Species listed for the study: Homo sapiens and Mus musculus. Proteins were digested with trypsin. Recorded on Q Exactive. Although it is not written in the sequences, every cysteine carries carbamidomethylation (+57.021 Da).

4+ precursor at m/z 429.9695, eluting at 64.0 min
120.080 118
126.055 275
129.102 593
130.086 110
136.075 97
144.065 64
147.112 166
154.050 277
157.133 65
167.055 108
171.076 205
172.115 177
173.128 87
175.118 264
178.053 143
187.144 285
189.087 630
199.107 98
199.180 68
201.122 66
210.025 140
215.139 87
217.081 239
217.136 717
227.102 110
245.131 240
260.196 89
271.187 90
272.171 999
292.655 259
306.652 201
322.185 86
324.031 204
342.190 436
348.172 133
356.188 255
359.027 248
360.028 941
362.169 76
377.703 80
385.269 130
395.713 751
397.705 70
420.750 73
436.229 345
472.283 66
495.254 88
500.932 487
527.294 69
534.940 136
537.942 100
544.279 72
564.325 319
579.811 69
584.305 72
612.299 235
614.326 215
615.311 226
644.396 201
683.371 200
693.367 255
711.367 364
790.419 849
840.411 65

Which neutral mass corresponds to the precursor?
Evaluating 4 × (m/z − 1.00728) gives 1715.849 Da.

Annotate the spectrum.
{"y1+": 175.118, "y2+": 322.185, "y3+": 436.229, "y4+": 564.325, "y5+": 693.367, "y6+": 790.419, "y6++": 395.713, "y13+++": 500.932, "b2+": 217.081, "a2+": 189.087, "F immonium": 120.080}

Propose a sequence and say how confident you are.
SEGGHRGFVPEKNFR [high]